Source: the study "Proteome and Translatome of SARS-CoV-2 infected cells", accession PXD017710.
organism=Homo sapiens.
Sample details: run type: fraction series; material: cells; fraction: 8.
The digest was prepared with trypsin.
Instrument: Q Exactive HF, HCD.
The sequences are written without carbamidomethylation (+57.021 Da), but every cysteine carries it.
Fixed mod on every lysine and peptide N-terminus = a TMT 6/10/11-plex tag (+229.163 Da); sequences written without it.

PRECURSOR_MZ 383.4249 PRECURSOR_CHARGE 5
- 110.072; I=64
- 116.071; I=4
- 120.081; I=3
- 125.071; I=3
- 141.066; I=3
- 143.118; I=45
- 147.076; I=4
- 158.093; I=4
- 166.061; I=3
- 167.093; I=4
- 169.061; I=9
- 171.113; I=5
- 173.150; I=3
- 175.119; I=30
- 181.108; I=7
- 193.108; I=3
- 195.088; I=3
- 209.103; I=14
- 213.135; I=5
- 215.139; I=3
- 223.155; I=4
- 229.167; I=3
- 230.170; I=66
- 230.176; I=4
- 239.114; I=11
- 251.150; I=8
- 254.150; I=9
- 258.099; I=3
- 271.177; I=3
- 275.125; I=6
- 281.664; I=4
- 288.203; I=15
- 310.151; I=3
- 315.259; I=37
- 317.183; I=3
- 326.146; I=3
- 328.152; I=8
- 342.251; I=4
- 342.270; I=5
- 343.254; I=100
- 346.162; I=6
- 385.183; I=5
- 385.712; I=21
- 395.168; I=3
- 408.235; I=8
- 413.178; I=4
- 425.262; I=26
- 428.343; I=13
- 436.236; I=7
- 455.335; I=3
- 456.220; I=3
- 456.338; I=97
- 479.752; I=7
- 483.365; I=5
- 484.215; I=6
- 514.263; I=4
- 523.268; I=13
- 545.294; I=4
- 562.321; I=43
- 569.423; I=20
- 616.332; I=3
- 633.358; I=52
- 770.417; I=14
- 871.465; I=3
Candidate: LLLEGISSTHAHHLR - 99%
Mods: only the fixed ones | Formula: C82[13C]4H142N25[15N]O23 | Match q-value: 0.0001 | Protein's organism: Homo sapiens
Peak identities: 110.072: immonium H | 143.118: internal-GI-CO | 158.093: y1-NH3 | 171.113: internal-GI | 175.119: y1 | 181.108: internal-HA-CO | 209.103: internal-HA | 213.135: y3++ | 223.155: internal-HL-CO | 230.170: intact tag | 239.114: internal-TH | 251.150: internal-HL | 271.177: y2-NH3 | 275.125: internal-HH | 281.664: y4++ | 288.203: y2 | 310.151: internal-THA | 315.259: a1 | 317.183: y5++ | 326.146: internal-STH | 343.254: b1 | 346.162: internal-HAH | 385.712: y6++ | 408.235: y3-NH3 | 413.178: internal-SSTH | 425.262: y3 | 428.343: a2 | 436.236: y7++ | 456.338: b2 | 479.752: y8++ | 514.263: y9-H2O++ | 523.268: y9++ | 545.294: y4-NH3 | 562.321: y4 | 569.423: b3 | 616.332: y5-NH3 | 633.358: y5 | 770.417: y6 | 871.465: y7